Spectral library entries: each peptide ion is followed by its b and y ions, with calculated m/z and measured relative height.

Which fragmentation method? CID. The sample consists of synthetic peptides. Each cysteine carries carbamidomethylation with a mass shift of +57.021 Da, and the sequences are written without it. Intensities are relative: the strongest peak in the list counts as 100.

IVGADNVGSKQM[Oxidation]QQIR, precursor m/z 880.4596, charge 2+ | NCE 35
270.181: 1.3 "b3"
288.203: 3.9 "y2"
341.218: 2.4 "b4"
416.262: 9.5 "y3"
456.245: 7.6 "b5"
471.256: 1.2 "b10²⁺"
517.774: 1.2 "y8²⁺"
535.285: 2.9 "b11²⁺"
544.320: 14.3 "y4"
546.285: 5.1 "y9²⁺"
570.288: 6.7 "b6"
595.819: 3.8 "y10²⁺"
652.841: 53.8 "y11²⁺"
669.357: 19.3 "b7"
691.356: 20.7 "y5"
710.354: 19.4 "y12²⁺"
726.378: 4.4 "b8"
745.873: 9.5 "y13²⁺"
774.383: 89.1 "y14²⁺"
813.410: 4.6 "b9"
819.414: 37.3 "y6"
823.918: 10.9 "y15²⁺"
941.505: 9.6 "b10"
947.509: 17.9 "y7"
1034.541: 21.7 "y8"
1069.564: 11.5 "b11"
1091.563: 100.0 "y9"
1190.631: 16.0 "y10"
1216.599: 2.8 "b12"
1304.674: 14.5 "y11"
1344.658: 2.8 "b13"
1419.701: 5.2 "y12"
1472.716: 2.6 "b14"
1490.738: 0.7 "y13"
1547.760: 3.5 "y14"
1585.800: 6.1 "b15"
1646.828: 0.1 "y15"

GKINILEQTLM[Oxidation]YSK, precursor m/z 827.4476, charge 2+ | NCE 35
234.145: 1.0 "y2"
299.208: 7.3 "b3"
397.208: 19.6 "y3"
413.251: 6.7 "b4"
448.764: 0.4 "b8²⁺"
499.287: 2.6 "b9²⁺"
508.242: 5.3 "y8²⁺"
526.335: 31.6 "b5"
544.244: 25.6 "y4"
555.830: 1.2 "b10²⁺"
564.784: 1.7 "y9²⁺"
621.326: 5.7 "y10²⁺"
629.347: 2.4 "b11²⁺"
639.419: 32.7 "b6"
657.328: 15.6 "y5"
678.347: 4.5 "y11²⁺"
734.889: 6.3 "y12²⁺"
754.395: 8.6 "b13²⁺"
758.375: 27.2 "y6"
768.461: 23.4 "b7"
798.937: 13.6 "y13²⁺"
886.434: 36.3 "y7"
896.520: 11.5 "b8"
997.568: 17.6 "b9"
1015.477: 65.8 "y8"
1110.652: 25.3 "b10"
1128.561: 100.0 "y9"
1241.645: 25.4 "y10"
1257.687: 20.6 "b11"
1355.688: 39.7 "y11"
1420.750: 14.7 "b12"
1468.772: 14.9 "y12"
1507.782: 10.6 "b13"
1596.867: 0.2 "y13"

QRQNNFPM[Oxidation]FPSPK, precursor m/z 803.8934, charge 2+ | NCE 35
244.166: 13.7 "y2"
285.167: 8.7 "b2"
331.198: 6.7 "y3"
410.207: 19.6 "y7²⁺"
413.226: 6.9 "b3"
428.250: 40.8 "y4"
443.220: 9.2 "b7²⁺"
527.268: 10.6 "b4"
575.319: 29.0 "y5"
590.272: 6.4 "b9²⁺"
641.311: 30.9 "b5"
661.814: 5.2 "y11²⁺"
682.314: 7.9 "b11²⁺"
722.354: 14.8 "y6"
730.841: 11.6 "b12²⁺"
788.380: 100.0 "b6"
819.407: 58.8 "y7"
885.433: 2.9 "b7"
966.475: 18.4 "y8"
1032.468: 18.6 "b8"
1080.518: 3.2 "y9"
1179.536: 46.9 "b9"
1194.561: 2.6 "y10"
1322.620: 5.6 "y11"
1363.621: 20.2 "b11"
1460.674: 3.4 "b12"
1478.721: 1.4 "y12"

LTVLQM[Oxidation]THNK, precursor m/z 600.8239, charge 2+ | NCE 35
215.139: 7.0 "b2"
261.156: 26.9 "y2"
314.207: 15.7 "b3"
398.215: 16.7 "y3"
427.292: 12.7 "b4"
444.224: 27.4 "y7²⁺"
493.758: 100.0 "y8²⁺"
499.262: 32.4 "y4"
527.771: 10.6 "b9²⁺"
544.282: 50.3 "y9²⁺"
555.350: 36.7 "b5"
646.298: 38.2 "y5"
702.385: 7.2 "b6"
774.356: 67.8 "y6"
803.433: 2.3 "b7"
887.440: 58.4 "y7"
940.492: 24.9 "b8"
986.509: 30.5 "y8"
1054.535: 32.9 "b9"
1087.556: 2.1 "y9"

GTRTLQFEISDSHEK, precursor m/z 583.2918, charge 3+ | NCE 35
159.076: 0.3 "b2"
207.111: 3.3 "y3²⁺"
208.616: 1.4 "b4²⁺"
250.627: 3.6 "y4²⁺"
265.158: 3.6 "b5²⁺"
276.155: 7.8 "y2"
308.140: 7.4 "y5²⁺"
315.178: 9.4 "b3"
329.188: 7.3 "b6²⁺"
351.656: 8.7 "y6²⁺"
402.722: 11.8 "b7²⁺"
408.198: 18.2 "y7²⁺"
413.214: 6.6 "y3"
416.225: 7.5 "b4"
467.243: 21.5 "b8²⁺"
472.720: 9.8 "y8²⁺"
500.246: 27.5 "y4"
523.785: 18.0 "b9²⁺"
529.309: 30.6 "b5"
546.254: 37.2 "y9²⁺"
567.301: 24.4 "b10²⁺"
610.283: 6.8 "y10²⁺"
615.273: 39.5 "y5"
657.368: 38.5 "b6"
668.331: 6.2 "b12²⁺"
702.305: 100.0 "y6"
717.349: 6.6 "y12²⁺"
736.860: 22.9 "b13²⁺"
795.400: 7.9 "y13²⁺"
801.381: 19.4 "b14²⁺"
804.436: 18.1 "b7"
815.389: 49.7 "y7"
845.923: 3.5 "y14²⁺"
933.479: 30.1 "b8"
944.432: 15.0 "y8"
1046.563: 3.6 "b9"
1091.500: 7.8 "y9"
1219.559: 0.2 "y10"
1248.622: 1.1 "b11"

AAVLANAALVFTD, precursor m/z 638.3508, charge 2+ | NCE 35
235.092: 11.2 "y2"
242.150: 3.1 "b3"
355.234: 4.6 "b4"
382.161: 57.2 "y3"
426.271: 7.6 "b5"
481.229: 16.8 "y4"
540.314: 6.5 "b6"
594.313: 25.7 "y5"
611.351: 11.5 "b7"
665.350: 19.0 "y6"
682.388: 9.5 "b8"
736.388: 6.2 "y7"
795.472: 29.6 "b9"
850.430: 10.4 "y8"
894.541: 100.0 "b10"
921.468: 6.6 "y9"
1034.552: 4.8 "y10"
1041.609: 24.4 "b11"
1133.620: 0.1 "y11"
1142.657: 3.5 "b12"

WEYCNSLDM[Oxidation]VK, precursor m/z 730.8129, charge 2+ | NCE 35
246.181: 3.1 "y2"
311.167: 0.1 "y5²⁺"
316.129: 31.8 "b2"
393.217: 11.7 "y3"
479.193: 12.1 "b3"
491.720: 1.5 "y8²⁺"
508.244: 20.3 "y4"
573.252: 21.2 "y9²⁺"
621.328: 12.7 "y5"
639.223: 7.4 "b4"
708.360: 23.8 "y6"
753.266: 4.5 "b5"
822.403: 24.8 "y7"
840.298: 2.0 "b6"
953.382: 3.8 "b7"
982.433: 35.7 "y8"
1068.409: 6.5 "b8"
1145.497: 100.0 "y9"
1215.445: 3.5 "b9"
1274.539: 5.9 "y10"
1314.513: 8.5 "b10"

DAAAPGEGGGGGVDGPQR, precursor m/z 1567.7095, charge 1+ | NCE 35
457.252: 35.4 "y4"
572.279: 0.6 "y5"
612.262: 0.1 "b7"
669.284: 0.1 "b8"
671.347: 0.2 "y6"
726.305: 0.1 "b9"
728.369: 0.6 "y7"
783.327: 4.4 "b10"
785.390: 0.9 "y8"
840.348: 0.4 "b11"
842.411: 1.2 "y9"
899.433: 0.9 "y10"
956.454: 18.4 "y11"
996.438: 0.7 "b13"
1085.497: 0.7 "y12"
1111.465: 0.6 "b14"
1142.518: 1.0 "y13"
1168.487: 0.4 "b15"
1239.571: 6.5 "y14"
1310.608: 3.3 "y15"
1381.646: 5.0 "y16"
1393.598: 0.4 "b17"
1452.683: 100.0 "y17"

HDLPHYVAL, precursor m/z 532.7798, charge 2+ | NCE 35
203.139: 3.2 "y2"
232.119: 0.1 "b4²⁺"
253.093: 3.5 "b2"
300.648: 11.8 "b5²⁺"
302.207: 2.0 "y3"
350.195: 0.3 "y6²⁺"
366.177: 2.4 "b3"
382.180: 64.8 "b6²⁺"
431.714: 100.0 "b7²⁺"
463.230: 1.1 "b4"
464.250: 0.6 "y8²⁺"
465.271: 3.0 "y4"
467.233: 99.9 "b8²⁺"
600.289: 12.9 "b5"
602.330: 1.0 "y5"
699.382: 3.6 "y6"
763.352: 7.1 "b6"
812.466: 3.5 "y7"
862.421: 5.4 "b7"
927.493: 2.7 "y8"
933.458: 2.0 "b8"

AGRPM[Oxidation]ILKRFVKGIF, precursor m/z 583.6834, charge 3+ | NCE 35
166.086: 1.1 "y1"
265.131: 0.2 "b5²⁺"
279.170: 1.2 "y2"
282.181: 0.3 "y5²⁺"
285.167: 1.4 "b3"
321.673: 0.4 "b6²⁺"
336.192: 0.6 "y3"
378.215: 1.1 "b7²⁺"
382.220: 0.9 "b4"
433.766: 0.7 "y7²⁺"
442.263: 0.5 "b8²⁺"
464.287: 3.5 "y4"
520.313: 13.7 "b9²⁺"
529.255: 100.0 "b5"
554.355: 5.9 "y9²⁺"
593.848: 1.2 "b10²⁺"
642.339: 1.6 "b6"
643.382: 4.3 "b11²⁺"
684.415: 1.3 "y11²⁺"
707.429: 23.4 "b12²⁺"
710.424: 1.0 "y6"
732.942: 3.3 "y12²⁺"
735.940: 10.5 "b13²⁺"
755.423: 1.2 "b7"
792.482: 19.4 "b14²⁺"
839.503: 0.5 "y14²⁺"
866.525: 0.6 "y7"
883.518: 0.4 "b8"
994.620: 0.4 "y8"
1039.619: 0.3 "b9"
1107.704: 0.2 "y9"
1186.688: 0.1 "b10"
1220.788: 0.1 "y10"

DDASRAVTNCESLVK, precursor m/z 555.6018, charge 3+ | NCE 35
180.136: 0.1 "y3²⁺"
231.061: 20.6 "b2"
246.181: 3.8 "y2"
273.119: 0.8 "b5²⁺"
288.174: 0.5 "y5²⁺"
302.098: 11.4 "b3"
308.638: 3.3 "b6²⁺"
358.172: 17.2 "b7²⁺"
359.265: 4.5 "y3"
368.189: 6.8 "y6²⁺"
389.130: 2.5 "b4"
408.696: 12.6 "b8²⁺"
425.210: 19.6 "y7²⁺"
446.297: 9.6 "y4"
465.717: 7.3 "b9²⁺"
475.734: 31.1 "y8²⁺"
525.268: 8.2 "y9²⁺"
545.231: 7.0 "b5"
545.733: 7.0 "b10²⁺"
560.787: 1.4 "y10²⁺"
575.340: 19.7 "y5"
610.254: 6.3 "b11²⁺"
616.269: 18.1 "b6"
638.838: 11.6 "y11²⁺"
653.770: 5.2 "b12²⁺"
682.354: 39.3 "y12²⁺"
710.312: 26.4 "b13²⁺"
715.337: 26.0 "b7"
717.872: 100.0 "y13²⁺"
735.371: 23.8 "y6"
759.846: 39.9 "b14²⁺"
775.386: 3.4 "y14²⁺"
816.385: 8.9 "b8"
849.413: 21.7 "y7"
930.428: 2.7 "b9"
950.461: 29.6 "y8"
1049.530: 0.6 "y9"
1090.458: 0.2 "b10"
1120.567: 0.2 "y10"
1276.668: 0.1 "y11"
1306.533: 0.1 "b12"
1363.700: 0.1 "y12"
1419.617: 0.1 "b13"

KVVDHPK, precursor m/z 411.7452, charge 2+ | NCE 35
147.113: 2.8 "y1"
228.171: 0.6 "b2"
244.166: 29.7 "y2"
290.166: 1.0 "b5²⁺"
298.164: 2.2 "y5²⁺"
327.239: 1.7 "b3"
338.692: 4.6 "b6²⁺"
347.698: 10.7 "y6²⁺"
381.224: 2.9 "y3"
442.266: 0.8 "b4"
579.325: 28.1 "b5"
595.320: 0.8 "y5"
676.378: 14.3 "b6"
694.388: 100.0 "y6"

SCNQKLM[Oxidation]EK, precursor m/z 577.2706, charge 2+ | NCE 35
248.070: 40.1 "b2"
276.155: 15.0 "y2"
309.637: 1.4 "b5²⁺"
332.689: 0.9 "y5²⁺"
362.113: 9.9 "b3"
366.179: 2.0 "b6²⁺"
423.191: 39.9 "y3"
439.697: 1.6 "b7²⁺"
453.739: 29.0 "y7²⁺"
490.171: 28.6 "b4"
504.218: 17.8 "b8²⁺"
533.755: 48.9 "y8²⁺"
536.275: 100.0 "y4"
618.266: 11.0 "b5"
664.370: 36.1 "y5"
731.350: 26.5 "b6"
792.428: 20.9 "y6"
878.386: 19.1 "b7"
906.471: 56.5 "y7"
1007.428: 33.5 "b8"
1066.502: 0.3 "y8"

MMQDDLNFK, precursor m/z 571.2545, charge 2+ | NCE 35
261.158: 1.3 "y4²⁺"
263.088: 17.7 "b2"
294.181: 7.9 "y2"
376.185: 0.8 "y6²⁺"
391.147: 13.7 "b3"
408.224: 12.4 "y3"
440.214: 29.2 "y7²⁺"
505.734: 16.3 "y8²⁺"
506.174: 17.3 "b4"
521.308: 10.5 "y4"
621.201: 5.9 "b5"
636.335: 8.1 "y5"
734.285: 10.5 "b6"
751.362: 34.7 "y6"
848.328: 3.4 "b7"
879.421: 100.0 "y7"
995.396: 7.1 "b8"
1010.461: 14.7 "y8"